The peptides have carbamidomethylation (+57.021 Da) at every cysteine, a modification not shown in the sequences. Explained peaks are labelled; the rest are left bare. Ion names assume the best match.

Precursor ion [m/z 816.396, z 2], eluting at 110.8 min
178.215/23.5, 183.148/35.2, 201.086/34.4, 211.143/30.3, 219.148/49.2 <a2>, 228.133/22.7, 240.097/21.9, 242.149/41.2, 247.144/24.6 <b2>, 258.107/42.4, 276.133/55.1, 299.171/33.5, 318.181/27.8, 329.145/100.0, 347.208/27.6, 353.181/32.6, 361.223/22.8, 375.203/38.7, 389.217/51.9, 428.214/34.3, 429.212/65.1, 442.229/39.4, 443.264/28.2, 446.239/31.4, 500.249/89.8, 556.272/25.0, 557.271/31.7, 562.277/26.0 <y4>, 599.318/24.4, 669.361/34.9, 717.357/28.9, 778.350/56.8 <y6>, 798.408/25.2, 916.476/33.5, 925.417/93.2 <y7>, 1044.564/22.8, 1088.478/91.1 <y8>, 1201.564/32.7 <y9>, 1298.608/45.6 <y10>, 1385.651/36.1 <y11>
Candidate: FVSPLYFTDCNLR (0.99)
Modifications: only the fixed ones
Cleavages seen: 7 of 12
Source protein: Alpha-mannosidase 2C1 (MAN2C1, Q9NTJ4)
Position in protein: 20-32
Order taken from the database: F1-V2, T8-D9, C10-R13

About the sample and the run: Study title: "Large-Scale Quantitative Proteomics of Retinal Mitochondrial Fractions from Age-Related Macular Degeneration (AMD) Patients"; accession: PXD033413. Biological source: Homo sapiens. Experimental condition: material: retinal pigment epithelium, organelle-enriched fraction; clinical group: early AMD (Minnesota Grading System stage 2). Digested with trypsin. Instrument = Orbitrap Fusion Lumos.